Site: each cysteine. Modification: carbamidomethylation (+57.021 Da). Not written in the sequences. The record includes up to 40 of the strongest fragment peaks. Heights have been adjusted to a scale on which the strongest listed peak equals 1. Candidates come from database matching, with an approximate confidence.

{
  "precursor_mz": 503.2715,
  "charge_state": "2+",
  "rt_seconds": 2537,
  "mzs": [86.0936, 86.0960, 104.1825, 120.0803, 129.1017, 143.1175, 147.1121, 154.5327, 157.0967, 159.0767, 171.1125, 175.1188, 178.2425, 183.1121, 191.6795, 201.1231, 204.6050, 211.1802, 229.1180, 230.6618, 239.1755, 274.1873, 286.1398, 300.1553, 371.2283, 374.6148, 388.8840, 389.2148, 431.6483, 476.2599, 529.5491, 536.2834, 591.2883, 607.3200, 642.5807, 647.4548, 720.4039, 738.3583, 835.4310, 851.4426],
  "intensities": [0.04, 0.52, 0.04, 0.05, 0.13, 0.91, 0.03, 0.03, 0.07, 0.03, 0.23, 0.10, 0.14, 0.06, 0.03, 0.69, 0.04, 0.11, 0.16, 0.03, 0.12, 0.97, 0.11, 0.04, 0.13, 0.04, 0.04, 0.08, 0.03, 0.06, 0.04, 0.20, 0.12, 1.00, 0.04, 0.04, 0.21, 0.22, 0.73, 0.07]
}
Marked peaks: 175.1188 -> y1, 274.1873 -> y2, 389.2148 -> y3, 536.2834 -> y4, 607.3200 -> y5, 720.4039 -> y6, 835.4310 -> y7, 171.1125 -> b2, 286.1398 -> b3, 143.1175 -> a2, 201.1231 -> internal-LD-CO, 229.1180 -> internal-LD, 300.1553 -> internal-DIA, 86.0960 -> immonium L/I, 120.0803 -> immonium F
Leading candidate: GLDIAFDVR [99%]
Modified residues: none; Molecular formula: C45H72N12O14; Share of listed intensity explained: 78%; Bond coverage: 7 of 8
Apparently also in the isolation window: GVIFDGFPR, 2+, precursor 504.27. Ions: 157.0967 -> b2, 476.2599 -> y4, 591.2883 -> y5, 738.3583 -> y6, 851.4426 -> y7

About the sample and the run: Taxon: Prevotella intermedia ATCC 25611 = DSM 20706. Recorded for this sample: strain: ATCC 25611; medium: brain-heart infusion and tryptic soy broth with hemin, vitamin K and cysteine; time: 24 h growth. For digestion, trypsin was used. What were the spectra measured on? Orbitrap Fusion Lumos.